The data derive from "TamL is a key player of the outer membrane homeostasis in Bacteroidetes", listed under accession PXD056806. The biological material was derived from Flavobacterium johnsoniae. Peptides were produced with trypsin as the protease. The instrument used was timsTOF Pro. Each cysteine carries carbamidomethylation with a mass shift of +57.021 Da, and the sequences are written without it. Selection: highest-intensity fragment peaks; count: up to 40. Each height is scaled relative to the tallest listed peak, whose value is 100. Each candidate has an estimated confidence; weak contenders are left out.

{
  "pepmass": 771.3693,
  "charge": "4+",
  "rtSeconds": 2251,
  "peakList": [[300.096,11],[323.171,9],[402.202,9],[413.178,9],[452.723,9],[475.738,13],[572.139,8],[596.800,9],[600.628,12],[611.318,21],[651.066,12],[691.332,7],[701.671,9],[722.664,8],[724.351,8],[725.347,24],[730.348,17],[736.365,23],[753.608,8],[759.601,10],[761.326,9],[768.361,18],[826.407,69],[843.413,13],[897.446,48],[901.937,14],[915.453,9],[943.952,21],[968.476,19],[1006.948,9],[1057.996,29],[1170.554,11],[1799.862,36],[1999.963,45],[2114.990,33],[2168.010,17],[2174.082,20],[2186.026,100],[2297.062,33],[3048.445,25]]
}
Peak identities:
402.202	b4
475.738	y10-H2O++
600.628	b16+++
611.318	y6
725.347	y7
736.365	b13++
826.407	y8
843.413	b15++
897.446	y9
943.952	b17++
968.476	y10
1057.996	b19++
1170.554	b22-H2O++
1799.862	b16
2114.990	b19
2168.010	b20-H2O
2186.026	b20
Proposed peptide: TTAQIHTNYRDGLDVNSNNAATNPN[-17.0265]GVNK
Match confidence: 20%
Lower-ranked matches: TTAQIHTNYRDGLDVNSNNAATNPNGVN[-17.0265]K - 20%
Localization is not certain.